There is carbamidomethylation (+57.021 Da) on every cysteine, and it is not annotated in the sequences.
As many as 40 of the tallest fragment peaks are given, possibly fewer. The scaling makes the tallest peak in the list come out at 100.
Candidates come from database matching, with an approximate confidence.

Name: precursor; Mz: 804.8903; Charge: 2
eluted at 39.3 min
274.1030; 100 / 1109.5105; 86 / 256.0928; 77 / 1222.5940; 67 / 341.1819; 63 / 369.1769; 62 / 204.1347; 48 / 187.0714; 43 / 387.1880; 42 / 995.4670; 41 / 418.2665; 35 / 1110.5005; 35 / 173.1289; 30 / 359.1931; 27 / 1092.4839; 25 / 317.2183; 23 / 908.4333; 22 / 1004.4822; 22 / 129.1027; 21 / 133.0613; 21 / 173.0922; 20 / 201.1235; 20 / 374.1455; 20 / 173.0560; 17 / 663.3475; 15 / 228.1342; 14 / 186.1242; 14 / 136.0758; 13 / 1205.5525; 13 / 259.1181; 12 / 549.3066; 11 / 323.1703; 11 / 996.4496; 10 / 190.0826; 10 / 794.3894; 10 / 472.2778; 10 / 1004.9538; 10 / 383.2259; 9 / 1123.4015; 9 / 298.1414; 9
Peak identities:
274.1030,b3
1109.5105,y10
256.0928,b3-H2O
1222.5940,y11
369.1769,b4-H2O
204.1347,y2
187.0714,b2
387.1880,b4
995.4670,y9
418.2665,y4
173.1289,internal-SI-CO
359.1931,a4
1092.4839,y10-NH3
317.2183,y3
908.4333,y8
129.1027,y1-H2O
201.1235,internal-SI
663.3475,y6
228.1342,internal-IN
186.1242,y2-H2O
549.3066,y5
794.3894,y7
Proposed peptide: ADSIINSNMNMTLGK, 99%
Mods: none
Formula: C65H113N19O24S2
Calculated monoisotopic mass: 1607.7647 Da
Error: +0.8 ppm
Bonds covered: 12 of 14
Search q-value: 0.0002
Neutral mass: 1607.766 Da

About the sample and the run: The proteins underwent trypsin digestion. Measured on Q Exactive HF (HCD).